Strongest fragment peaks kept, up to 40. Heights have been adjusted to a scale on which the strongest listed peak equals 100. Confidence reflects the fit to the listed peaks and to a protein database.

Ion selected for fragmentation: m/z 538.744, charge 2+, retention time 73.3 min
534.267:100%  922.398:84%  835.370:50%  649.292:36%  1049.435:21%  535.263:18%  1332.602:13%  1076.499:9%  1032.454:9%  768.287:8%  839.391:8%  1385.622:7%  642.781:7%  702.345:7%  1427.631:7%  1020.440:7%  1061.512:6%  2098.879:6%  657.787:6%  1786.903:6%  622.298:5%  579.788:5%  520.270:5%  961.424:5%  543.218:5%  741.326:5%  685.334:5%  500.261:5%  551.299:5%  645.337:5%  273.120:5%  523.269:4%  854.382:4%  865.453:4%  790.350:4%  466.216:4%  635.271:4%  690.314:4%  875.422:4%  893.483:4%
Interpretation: GPSWDPFRD
Confidence in the match: firm
Other possibilities: none in contention
Chemical formula: C49H65N13O15
Calculated monoisotopic mass: 1075.4723 Da
Share of listed intensity explained: 55%
Species: Homo sapiens
Precursor neutral mass: 1075.473 Da
Peptide ends: one end was not made by the enzyme
Order not shown by the fragments: G1-P2, P6-D9
Fragment assignments:
y2-NH3 273.12
y4 534.27
b5 543.22
y5 649.29
y6 835.37
y7 922.40

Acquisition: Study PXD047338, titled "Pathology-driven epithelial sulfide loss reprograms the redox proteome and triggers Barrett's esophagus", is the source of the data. organism=Homo sapiens. The sample: material: esophageal biopsy. Digestion protease: trypsin. Spectra were acquired on timsTOF Pro 2.